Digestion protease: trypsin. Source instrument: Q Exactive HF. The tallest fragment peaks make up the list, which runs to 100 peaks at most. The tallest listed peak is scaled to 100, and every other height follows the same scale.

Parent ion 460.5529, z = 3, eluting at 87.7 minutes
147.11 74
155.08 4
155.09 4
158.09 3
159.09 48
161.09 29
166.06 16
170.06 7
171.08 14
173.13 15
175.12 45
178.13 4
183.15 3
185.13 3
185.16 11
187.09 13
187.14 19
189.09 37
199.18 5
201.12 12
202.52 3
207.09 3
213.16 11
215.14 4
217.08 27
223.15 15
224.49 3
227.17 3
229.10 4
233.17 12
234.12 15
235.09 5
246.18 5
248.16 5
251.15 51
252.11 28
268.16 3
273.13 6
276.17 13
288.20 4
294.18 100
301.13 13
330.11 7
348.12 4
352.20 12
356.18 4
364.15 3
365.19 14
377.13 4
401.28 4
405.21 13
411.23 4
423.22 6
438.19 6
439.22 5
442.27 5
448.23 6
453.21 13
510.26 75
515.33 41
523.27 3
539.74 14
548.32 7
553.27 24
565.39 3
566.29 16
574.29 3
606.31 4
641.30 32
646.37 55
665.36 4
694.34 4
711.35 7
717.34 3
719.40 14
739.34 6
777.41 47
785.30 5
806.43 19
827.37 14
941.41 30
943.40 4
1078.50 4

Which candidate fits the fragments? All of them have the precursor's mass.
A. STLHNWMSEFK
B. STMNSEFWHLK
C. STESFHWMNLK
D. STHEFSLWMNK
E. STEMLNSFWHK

Candidate A: STLHNWMSEFK.

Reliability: very high, 99%
Peak identities:
- 147.11: y1
- 159.09: Imm-W
- 161.09: a2
- 171.08: b2-H2O
- 187.14: internal TL-CO
- 189.09: b2
- 215.14: internal TL
- 217.08: internal SE
- 223.15: internal LH-CO
- 251.15: internal LH
- 252.11: internal HN
- 273.13: internal NW-CO
- 276.17: y2-H2O
- 294.18: y2
- 301.13: internal NW
- 330.11: internal MSE-H2O
- 348.12: internal MSE
- 352.20: internal TLH
- 364.15: internal SEF
- 365.19: internal LHN
- 405.21: y3-H2O
- 411.23: a4
- 423.22: y3
- 438.19: internal HNW
- 439.22: b4
- 510.26: y4
- 539.74: y8²⁺
- 553.27: b5
- 641.30: y5
- 827.37: y6
- 941.41: y7